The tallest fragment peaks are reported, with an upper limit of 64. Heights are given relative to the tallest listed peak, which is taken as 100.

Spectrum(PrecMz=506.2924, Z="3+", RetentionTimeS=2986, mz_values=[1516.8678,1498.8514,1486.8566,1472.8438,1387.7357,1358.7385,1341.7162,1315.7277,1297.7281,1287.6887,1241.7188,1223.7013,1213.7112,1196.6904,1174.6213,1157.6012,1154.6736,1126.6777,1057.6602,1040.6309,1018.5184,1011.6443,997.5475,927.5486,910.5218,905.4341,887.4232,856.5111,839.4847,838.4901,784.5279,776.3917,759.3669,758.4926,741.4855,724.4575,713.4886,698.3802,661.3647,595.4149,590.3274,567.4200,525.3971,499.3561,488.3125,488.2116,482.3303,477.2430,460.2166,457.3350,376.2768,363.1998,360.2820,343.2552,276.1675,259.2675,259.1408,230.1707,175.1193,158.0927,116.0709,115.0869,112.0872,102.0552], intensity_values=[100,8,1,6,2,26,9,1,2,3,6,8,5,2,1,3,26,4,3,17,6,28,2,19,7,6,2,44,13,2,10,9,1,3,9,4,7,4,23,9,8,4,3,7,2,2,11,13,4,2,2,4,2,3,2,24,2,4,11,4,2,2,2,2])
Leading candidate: (+229.16)-LRIEDALNSTR (confidence 99%)
Elemental formula: C61[13C]4H114N19[15N]O21 | Precursor error: -1.2 ppm | Source protein: Chaperonin GroEL (groEL, P28598) | Location: 392-402 | Organism: Bacillus subtilis
Assigned peaks: {"E immonium": 102.06, "R-NH3 immonium": 112.09, "y_1-NH3": 158.09, "y_1": 175.12, "intact tag": 230.17, "y_2-NH3": 259.14, "y_2": 276.17, "b_1": 343.26, "y_3": 363.20, "y_4-NH3": 460.22, "y_4": 477.24, "b_2-NH3": 482.33, "b_2": 499.36, "y_5": 590.33, "b_3-NH3": 595.41, "y_6": 661.36, "a_4": 713.49, "b_4-NH3": 724.46, "b_4": 741.49, "y_7-NH3": 759.37, "y_7": 776.39, "b_5-NH3": 839.48, "b_5": 856.51, "y_8-H2O": 887.42, "y_8": 905.43, "b_6-NH3": 910.52, "b_6": 927.55, "y_9": 1018.52, "b_7": 1040.63, "a_8": 1126.68, "b_8": 1154.67, "y_10-NH3": 1157.60, "y_10": 1174.62, "a_9": 1213.71, "b_9-H2O": 1223.70, "b_9": 1241.72, "precursor": 1516.87}

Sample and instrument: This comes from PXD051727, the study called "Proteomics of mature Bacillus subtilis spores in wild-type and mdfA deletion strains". organism=Bacillus subtilis PY79. Proteins were subjected to digestion with trypsin. Recorded on Orbitrap Fusion.